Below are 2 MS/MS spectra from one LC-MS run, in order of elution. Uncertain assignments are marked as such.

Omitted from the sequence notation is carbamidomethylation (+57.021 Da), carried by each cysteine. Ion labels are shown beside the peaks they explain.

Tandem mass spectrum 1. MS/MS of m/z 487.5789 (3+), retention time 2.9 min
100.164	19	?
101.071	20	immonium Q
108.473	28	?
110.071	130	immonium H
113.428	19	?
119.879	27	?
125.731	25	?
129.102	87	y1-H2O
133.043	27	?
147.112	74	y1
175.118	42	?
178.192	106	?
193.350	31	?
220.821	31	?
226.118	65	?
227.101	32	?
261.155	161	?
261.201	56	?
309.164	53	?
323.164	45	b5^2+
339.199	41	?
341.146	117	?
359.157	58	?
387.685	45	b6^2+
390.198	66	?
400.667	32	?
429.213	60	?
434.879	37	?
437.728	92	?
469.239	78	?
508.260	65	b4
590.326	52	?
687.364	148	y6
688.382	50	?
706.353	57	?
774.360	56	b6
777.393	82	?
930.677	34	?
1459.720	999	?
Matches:
* DRVHHEPQLSDK, probability 0.90
Modifications: none | Mass error: -1.3 ppm | Cleavages seen: 4 of 11

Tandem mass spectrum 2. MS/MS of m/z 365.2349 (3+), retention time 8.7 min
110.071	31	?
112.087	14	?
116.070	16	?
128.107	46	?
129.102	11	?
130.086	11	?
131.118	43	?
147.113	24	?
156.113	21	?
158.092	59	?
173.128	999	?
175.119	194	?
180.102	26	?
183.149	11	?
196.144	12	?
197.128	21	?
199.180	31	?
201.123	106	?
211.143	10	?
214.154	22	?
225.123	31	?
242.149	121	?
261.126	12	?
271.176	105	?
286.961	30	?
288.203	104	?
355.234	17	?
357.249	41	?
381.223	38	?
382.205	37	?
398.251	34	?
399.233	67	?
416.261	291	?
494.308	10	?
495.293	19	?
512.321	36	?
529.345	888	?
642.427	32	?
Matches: no peptide assigned

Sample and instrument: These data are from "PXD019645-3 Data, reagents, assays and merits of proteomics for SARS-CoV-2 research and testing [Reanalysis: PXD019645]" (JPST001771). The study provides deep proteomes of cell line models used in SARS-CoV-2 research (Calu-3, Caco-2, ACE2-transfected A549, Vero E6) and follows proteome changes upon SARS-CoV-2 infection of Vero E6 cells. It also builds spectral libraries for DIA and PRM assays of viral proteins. Recorded for this sample: material: cells. Digestion: trypsin. Which instrument? Orbitrap Fusion Lumos.